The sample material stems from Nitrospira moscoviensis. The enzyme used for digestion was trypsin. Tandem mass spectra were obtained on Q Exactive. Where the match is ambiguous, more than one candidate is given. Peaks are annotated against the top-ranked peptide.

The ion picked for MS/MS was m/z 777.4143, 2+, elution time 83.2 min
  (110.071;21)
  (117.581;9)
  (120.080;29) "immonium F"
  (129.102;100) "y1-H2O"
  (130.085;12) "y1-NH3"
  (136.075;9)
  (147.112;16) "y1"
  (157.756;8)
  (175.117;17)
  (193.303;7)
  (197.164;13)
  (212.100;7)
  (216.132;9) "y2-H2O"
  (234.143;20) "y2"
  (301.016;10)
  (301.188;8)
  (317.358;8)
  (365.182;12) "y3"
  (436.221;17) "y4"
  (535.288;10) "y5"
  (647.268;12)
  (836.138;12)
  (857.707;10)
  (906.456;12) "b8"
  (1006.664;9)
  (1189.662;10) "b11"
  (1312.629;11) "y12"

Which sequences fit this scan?
KISSFDDLLVAMSK
Confidence in the match: near certain, 99%
Other contenders: -

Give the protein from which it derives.
Putative Deoxyhypusine synthase (NITMOv2_4302, A0A0K2GII3), residues 24 to 37.

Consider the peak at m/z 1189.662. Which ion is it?
What appears at m/z 1189.662 is b11, namely the first 11 residues (KISSFDDLLVA), charge 1+.

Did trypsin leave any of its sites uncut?
1, C-terminal to K1.

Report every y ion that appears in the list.
y1, y2, y3, y4, y5 and y12.